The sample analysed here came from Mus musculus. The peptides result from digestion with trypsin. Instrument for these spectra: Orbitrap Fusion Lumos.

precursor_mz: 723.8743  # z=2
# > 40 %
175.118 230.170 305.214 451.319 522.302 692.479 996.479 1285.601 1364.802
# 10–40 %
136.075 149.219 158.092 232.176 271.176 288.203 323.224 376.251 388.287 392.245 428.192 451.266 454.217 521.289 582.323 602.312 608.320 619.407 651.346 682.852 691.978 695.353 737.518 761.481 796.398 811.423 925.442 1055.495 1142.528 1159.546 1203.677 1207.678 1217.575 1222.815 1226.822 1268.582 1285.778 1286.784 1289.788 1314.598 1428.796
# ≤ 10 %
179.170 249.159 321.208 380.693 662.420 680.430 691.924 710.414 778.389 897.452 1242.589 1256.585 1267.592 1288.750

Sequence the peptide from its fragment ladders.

With m/z 723.8743 and charge 2+, the precursor has a neutral mass of 1445.734 Da.

y series, C-terminal end first, starting from the mass of water plus a proton (19.018):
y1 175.118: +156.100 = R
y2 288.203: +113.085 = L/I
y3 451.266: +163.063 = Y
y4 522.302: +71.036 = A
y5 651.346: +129.044 = E
y(n) 1055.495: +404.149 = unidentified residues
The last y ion falls 391.25 short of MH+, which corresponds to S with the terminal +304.21

Series: b; read from: N-terminus; start: a proton (1.007):
b1 392.245: +391.238 = S with the terminal +304.21
b2 521.289: +129.044 = E
b3 608.320: +87.031 = S
b4 695.353: +87.033 = S
b5 796.398: +101.045 = T
b6 925.442: +129.044 = E
b7 996.479: +71.037 = A
b8 1159.546: +163.067 = Y
From the last b ion to the whole peptide (MH+, less water): 269.18 = maybe L/I + R; order not shown

[+304.2071]-SESSTEAYIR matches; calculated mass 1445.732 Da. The steps do not tell L from I, so the letters chosen there are not shown by the ladders.

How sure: 99%
Ions assigned: 136.075 = Imm-Y | 158.092 = y1-NH3 | 175.118 = y1 | 271.176 = y2-NH3 | 288.203 = y2 | 305.214 = intact tag | 392.245 = b1 | 451.266 = y3 | 521.289 = b2 | 522.302 = y4 | 608.320 = b3 | 651.346 = y5 | 695.353 = b4 | 778.389 = b5-H2O | 796.398 = b5 | 897.452 = a6 | 925.442 = b6 | 996.479 = b7 | 1055.495 = y9 | 1159.546 = b8